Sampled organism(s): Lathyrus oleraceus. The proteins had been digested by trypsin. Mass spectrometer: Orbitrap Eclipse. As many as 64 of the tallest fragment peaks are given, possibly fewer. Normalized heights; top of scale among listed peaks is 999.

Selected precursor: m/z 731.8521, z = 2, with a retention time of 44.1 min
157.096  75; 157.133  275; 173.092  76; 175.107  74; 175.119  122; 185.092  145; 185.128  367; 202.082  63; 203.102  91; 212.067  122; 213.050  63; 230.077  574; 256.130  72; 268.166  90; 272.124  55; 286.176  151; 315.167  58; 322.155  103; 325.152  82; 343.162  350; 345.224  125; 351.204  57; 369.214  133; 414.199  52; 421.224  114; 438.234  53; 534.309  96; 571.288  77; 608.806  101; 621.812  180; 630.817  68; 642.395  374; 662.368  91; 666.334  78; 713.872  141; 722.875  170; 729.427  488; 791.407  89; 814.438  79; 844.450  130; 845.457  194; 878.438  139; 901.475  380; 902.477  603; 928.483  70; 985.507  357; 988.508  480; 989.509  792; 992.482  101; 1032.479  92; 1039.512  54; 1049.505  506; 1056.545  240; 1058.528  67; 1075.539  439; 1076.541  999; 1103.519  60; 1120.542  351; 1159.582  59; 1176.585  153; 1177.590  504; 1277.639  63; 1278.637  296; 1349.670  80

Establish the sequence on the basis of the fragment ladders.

The precursor at m/z 731.8521 with charge 2+ has a neutral mass of 1461.690 Da.

y series, read from the C-terminus, starting from water plus a proton (19.018):
y1 175.119: +156.101 = R
y2 322.155: +147.036 = M(+15.99)
y3 421.224: +99.069 = V
y4 534.309: +113.085 = L/I
y5 662.368: +128.059 = Q
y6 791.407: +129.039 = E
y7 878.438: +87.031 = S
y8 992.482: +114.044 = N
y9 1049.505: +57.023 = G
y10 1120.542: +71.037 = A
Between the last y ion and the whole peptide (MH+): 342.15 = an unread stretch

b-ion series, N-terminus onward, starting at 1.007 (a proton):
b2 230.077: +229.070 = a gap that could be D + N
b3 343.162: +113.085 = L/I
b4 414.199: +71.037 = A

So far the sequence reads [gap 229.070]LAGNSEQLVM(+15.99)R, with masses in place of the unread parts. I and L are not distinguished.

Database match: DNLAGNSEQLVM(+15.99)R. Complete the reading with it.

Gap 229.070 -> DN (229.070)
The peptide's calculated mass is 1461.688 Da.

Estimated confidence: 0.99
Fragment ions:
175.119	y1
202.082	a2
212.067	b2-H2O
213.050	b2-NH3
230.077	b2
315.167	a3
322.155	y2
325.152	b3-H2O
343.162	b3
414.199	b4
421.224	y3
534.309	y4
608.806	y11-NH3++
662.368	y5
791.407	y6
814.438	y7-CH4SO
878.438	y7
928.483	y8-CH4SO
985.507	y9-CH4SO
992.482	y8
1032.479	y9-NH3
1049.505	y9
1056.545	y10-CH4SO
1103.519	y10-NH3
1120.542	y10
Probably mixed in: IATTSSGDSPSLGIR (2+, m/z 731.38): b2 185.128, b3 286.176, y3 345.224, y6 642.395, y7 729.427, y8 844.450, y9 901.475, y10 988.508, y11 1075.539, y12 1176.585, y13 1277.639